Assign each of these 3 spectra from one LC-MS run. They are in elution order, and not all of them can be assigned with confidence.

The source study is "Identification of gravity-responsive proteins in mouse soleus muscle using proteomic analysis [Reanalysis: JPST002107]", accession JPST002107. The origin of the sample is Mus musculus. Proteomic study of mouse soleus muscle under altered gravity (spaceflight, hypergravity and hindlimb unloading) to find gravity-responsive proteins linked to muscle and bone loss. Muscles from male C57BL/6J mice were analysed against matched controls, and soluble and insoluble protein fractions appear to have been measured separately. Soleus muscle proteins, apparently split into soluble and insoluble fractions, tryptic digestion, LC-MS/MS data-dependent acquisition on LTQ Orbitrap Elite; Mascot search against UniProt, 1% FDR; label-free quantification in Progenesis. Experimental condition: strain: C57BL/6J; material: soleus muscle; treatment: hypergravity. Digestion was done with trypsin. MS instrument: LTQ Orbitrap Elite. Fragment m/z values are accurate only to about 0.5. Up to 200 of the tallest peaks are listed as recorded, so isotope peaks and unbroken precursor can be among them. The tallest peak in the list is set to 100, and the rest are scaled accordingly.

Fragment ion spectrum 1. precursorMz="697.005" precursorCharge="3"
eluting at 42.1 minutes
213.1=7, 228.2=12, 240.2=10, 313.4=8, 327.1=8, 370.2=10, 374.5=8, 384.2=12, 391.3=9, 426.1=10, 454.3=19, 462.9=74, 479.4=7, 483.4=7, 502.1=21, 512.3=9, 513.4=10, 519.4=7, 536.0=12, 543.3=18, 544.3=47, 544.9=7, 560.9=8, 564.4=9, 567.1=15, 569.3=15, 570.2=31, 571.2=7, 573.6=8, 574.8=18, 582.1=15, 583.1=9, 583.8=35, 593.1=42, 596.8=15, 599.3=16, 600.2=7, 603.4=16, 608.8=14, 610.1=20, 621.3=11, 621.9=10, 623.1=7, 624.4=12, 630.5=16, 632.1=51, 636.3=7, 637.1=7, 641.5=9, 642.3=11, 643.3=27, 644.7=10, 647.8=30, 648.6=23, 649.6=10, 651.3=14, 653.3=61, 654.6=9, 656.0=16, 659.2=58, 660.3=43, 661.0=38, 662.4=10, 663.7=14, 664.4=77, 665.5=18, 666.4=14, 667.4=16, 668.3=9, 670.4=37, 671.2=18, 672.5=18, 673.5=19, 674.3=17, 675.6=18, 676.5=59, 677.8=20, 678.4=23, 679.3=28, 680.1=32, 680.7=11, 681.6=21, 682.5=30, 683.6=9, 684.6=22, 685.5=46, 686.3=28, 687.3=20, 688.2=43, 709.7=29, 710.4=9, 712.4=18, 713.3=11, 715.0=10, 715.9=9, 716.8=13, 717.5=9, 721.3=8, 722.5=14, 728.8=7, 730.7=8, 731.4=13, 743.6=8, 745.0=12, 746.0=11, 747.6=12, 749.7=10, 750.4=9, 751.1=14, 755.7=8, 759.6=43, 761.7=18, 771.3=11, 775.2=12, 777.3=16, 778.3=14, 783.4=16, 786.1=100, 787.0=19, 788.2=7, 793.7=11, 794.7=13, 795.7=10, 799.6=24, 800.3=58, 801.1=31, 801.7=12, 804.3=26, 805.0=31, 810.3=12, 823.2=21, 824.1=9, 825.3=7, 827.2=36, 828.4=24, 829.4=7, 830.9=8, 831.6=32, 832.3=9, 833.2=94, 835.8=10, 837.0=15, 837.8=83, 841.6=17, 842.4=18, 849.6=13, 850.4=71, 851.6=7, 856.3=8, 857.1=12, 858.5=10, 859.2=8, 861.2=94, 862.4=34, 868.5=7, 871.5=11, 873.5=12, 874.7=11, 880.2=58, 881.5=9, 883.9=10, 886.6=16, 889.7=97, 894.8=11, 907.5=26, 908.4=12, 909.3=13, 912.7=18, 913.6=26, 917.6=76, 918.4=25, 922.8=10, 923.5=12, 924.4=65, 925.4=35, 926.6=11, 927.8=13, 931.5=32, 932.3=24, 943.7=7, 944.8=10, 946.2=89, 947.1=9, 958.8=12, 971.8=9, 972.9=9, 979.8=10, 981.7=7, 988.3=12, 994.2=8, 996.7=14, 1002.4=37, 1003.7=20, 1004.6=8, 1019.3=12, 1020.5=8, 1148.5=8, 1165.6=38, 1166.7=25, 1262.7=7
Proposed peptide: LNYKPQEEYPDLSKHNN, very strong, 99%
Mods: none
Matched intensity: 18%
Protein: Creatine kinase M-type (Ckm, P07310)
Protein positions: 12-28
Peptide ends: one end was not made by the enzyme
Order not shown by the fragments: L1-N2, P5-Q6, H15-N17
Explained peaks: {"228.2": "b2", "384.2": "y3", "391.3": "b3", "462.9": "y8++", "512.3": "y4", "519.4": "b4", "544.3": "y9++", "599.3": "y5", "600.2": "y5 isotope", "608.8": "y10++", "632.1": "b10++", "673.5": "y11++", "712.4": "y6", "786.1": "y13++", "827.2": "y7", "850.4": "y14++", "873.5": "b7", "924.4": "y8", "925.4": "y8 isotope", "931.5": "y15++", "1002.4": "b8", "1165.6": "b9", "1166.7": "b9 isotope", "1262.7": "b10"}

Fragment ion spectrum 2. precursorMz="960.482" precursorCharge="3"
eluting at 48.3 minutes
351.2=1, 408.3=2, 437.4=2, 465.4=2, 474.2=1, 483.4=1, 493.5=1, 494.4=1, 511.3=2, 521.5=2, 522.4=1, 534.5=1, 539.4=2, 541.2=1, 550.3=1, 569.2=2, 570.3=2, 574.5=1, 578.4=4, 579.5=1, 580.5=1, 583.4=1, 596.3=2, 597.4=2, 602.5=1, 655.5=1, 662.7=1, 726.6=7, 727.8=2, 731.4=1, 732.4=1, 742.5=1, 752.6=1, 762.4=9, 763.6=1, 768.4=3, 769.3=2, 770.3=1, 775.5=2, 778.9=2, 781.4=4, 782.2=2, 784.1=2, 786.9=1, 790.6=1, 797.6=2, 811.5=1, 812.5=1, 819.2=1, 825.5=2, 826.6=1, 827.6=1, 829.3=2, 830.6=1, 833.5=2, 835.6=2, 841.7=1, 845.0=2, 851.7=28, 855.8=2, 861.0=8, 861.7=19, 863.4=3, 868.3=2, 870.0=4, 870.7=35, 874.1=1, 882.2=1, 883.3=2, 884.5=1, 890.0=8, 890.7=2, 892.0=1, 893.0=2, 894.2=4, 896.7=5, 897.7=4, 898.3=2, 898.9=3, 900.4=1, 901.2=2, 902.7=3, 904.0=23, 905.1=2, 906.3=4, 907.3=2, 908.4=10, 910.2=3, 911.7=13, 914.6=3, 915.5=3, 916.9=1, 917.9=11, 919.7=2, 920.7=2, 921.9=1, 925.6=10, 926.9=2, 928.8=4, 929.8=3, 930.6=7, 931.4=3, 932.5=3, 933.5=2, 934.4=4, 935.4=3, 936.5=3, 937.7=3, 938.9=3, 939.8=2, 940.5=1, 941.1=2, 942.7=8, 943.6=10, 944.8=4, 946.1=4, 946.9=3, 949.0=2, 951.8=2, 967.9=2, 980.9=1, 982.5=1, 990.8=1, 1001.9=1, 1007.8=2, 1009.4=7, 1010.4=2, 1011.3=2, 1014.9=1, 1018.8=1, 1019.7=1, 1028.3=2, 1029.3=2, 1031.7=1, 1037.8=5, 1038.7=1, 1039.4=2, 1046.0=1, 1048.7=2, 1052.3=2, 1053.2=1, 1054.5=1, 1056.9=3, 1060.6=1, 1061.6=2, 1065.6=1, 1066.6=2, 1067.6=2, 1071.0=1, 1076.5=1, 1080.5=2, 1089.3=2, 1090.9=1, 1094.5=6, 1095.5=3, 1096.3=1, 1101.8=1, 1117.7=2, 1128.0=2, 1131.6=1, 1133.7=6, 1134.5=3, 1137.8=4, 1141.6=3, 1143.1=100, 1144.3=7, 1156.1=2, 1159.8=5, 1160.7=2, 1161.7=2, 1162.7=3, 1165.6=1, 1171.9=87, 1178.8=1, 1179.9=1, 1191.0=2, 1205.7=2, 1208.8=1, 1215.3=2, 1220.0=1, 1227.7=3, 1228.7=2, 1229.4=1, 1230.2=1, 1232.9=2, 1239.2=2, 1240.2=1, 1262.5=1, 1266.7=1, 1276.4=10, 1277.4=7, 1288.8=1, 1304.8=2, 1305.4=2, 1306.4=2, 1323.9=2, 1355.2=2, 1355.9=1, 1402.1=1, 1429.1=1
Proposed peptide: GLTGPIGPP[Oxidation]GPAGAPGDKGEAGPSGPP[Oxidation]GPTGAR, weak, 60%
Explained peaks: {"539.4": "b6", "596.3": "b7", "762.4": "y26+++", "768.4": "y8", "825.5": "y9", "826.6": "y9 isotope", "861.0": "y19++", "863.4": "b10", "904.0": "y31+++", "942.7": "b11-H2O", "943.6": "b11-NH3", "1066.6": "y12", "1141.6": "b14-H2O", "1227.7": "y28++", "1276.4": "y29++", "1304.8": "y30++", "1355.2": "y31++"}

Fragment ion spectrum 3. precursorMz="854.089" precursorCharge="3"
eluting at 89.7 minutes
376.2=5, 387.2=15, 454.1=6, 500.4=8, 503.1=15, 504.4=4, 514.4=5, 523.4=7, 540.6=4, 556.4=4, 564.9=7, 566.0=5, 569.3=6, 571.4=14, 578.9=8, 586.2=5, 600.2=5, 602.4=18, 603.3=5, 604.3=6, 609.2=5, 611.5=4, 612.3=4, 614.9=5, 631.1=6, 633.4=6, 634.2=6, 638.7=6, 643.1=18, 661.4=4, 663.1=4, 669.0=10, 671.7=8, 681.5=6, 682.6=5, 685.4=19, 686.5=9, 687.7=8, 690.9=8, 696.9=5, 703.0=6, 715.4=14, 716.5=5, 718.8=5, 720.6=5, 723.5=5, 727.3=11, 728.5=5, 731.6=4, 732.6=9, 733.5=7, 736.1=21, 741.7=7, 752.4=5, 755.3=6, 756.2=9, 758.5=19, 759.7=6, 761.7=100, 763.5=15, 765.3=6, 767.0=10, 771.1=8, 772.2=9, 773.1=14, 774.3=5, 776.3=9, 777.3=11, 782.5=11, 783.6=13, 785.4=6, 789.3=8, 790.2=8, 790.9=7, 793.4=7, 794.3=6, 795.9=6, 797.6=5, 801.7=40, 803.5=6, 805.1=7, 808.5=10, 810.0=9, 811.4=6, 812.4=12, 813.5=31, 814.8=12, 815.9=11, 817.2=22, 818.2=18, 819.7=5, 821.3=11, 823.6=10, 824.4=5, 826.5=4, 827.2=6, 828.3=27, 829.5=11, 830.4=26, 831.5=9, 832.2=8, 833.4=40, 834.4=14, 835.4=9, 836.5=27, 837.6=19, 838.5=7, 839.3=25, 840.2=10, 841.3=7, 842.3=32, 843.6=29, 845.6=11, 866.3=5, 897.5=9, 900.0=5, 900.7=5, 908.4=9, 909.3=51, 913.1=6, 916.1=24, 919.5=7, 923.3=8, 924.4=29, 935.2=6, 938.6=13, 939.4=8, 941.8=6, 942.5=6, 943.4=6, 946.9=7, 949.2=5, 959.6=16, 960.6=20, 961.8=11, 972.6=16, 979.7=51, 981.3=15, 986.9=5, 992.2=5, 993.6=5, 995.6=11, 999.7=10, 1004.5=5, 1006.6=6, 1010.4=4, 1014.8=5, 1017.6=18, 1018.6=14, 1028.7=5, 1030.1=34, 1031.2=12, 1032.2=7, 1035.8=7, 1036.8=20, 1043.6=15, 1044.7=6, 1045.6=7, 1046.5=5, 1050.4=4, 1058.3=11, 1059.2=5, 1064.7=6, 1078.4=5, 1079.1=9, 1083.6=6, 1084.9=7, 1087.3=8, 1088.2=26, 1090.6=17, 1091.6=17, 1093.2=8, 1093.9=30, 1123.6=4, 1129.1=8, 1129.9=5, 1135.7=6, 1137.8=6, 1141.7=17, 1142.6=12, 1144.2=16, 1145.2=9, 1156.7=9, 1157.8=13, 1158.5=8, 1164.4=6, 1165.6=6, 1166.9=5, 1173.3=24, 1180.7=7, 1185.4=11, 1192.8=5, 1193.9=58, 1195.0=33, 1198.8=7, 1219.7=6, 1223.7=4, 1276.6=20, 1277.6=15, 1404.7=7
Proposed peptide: TNC[Carbamidomethyl]DLYEK[Carbamidomethyl]LGEYGFQNAILVR, very weak, 35%; else TNC[Carbamidomethyl]DLYEKLGE[Carbamidomethyl]YGFQNAILVR, very weak, 25%; else TNC[Carbamidomethyl]DLYE[Carbamidomethyl]KLGEYGFQNAILVR, very weak, 10%
The doubt is over which residue is modified.
Explained peaks for the first candidate: {"376.2": "b3", "387.2": "y3", "500.4": "y4", "571.4": "y5", "604.3": "b5", "685.4": "y6", "686.5": "y6 isotope", "813.5": "y7", "833.4": "y14++", "897.5": "y15++", "938.6": "b15++", "960.6": "y8", "961.8": "y8 isotope", "995.6": "b16++", "1017.6": "y9", "1018.6": "y9 isotope", "1144.2": "b19++", "1173.3": "y19++", "1180.7": "y10", "1193.9": "b20++"}